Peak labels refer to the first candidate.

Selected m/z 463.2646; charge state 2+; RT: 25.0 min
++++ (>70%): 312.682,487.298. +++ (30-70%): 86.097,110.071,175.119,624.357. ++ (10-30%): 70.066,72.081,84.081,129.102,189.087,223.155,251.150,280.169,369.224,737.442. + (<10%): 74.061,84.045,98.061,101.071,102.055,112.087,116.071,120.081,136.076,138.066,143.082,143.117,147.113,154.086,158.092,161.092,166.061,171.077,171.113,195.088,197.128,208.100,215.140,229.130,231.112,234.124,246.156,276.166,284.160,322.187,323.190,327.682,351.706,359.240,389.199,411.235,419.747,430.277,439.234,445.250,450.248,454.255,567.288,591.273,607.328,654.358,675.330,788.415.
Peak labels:
175.119  y1
246.156  y2
359.240  y3
430.277  y4
487.298  y5
624.357  y6
312.682  y6^2
737.442  y7
369.224  y7^2
419.747  y8^2
189.087  b2
439.234  b4
567.288  b6
158.092  y1-NH3
229.130  y2-NH3
607.328  y6-NH3
411.235  y8-NH3^2
171.077  b2-H2O
284.160  b3-H2O
161.092  a2
454.255  precursor-H2O^2
195.088  internal HG
197.128  internal TL-H2O
215.140  internal TL
223.155  internal LH-CO
251.150  internal LH
74.061  immonium T
86.097  immonium L/I
110.071  immonium H
112.087  immonium R-NH3
First choice: STLHGALAR
Conf.: 99%
Next best: none close
Modifications: none; Monoisotopic mass: 924.5141 Da; Bond coverage: 8 of 8; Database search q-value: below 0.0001; Protein: Isochorismatase (RAM_26085, A0A9R0UAC5); Protein positions: 119-127; Order taken from the database: none

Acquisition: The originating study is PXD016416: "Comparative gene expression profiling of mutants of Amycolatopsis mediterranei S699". The material is from Amycolatopsis mediterranei S699. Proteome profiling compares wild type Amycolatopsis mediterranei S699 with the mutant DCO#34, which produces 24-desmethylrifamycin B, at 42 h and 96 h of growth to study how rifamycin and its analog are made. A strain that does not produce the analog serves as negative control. The sample: material: cells. Peptides were produced with trypsin as the protease. Note that the instrument was Q Exactive.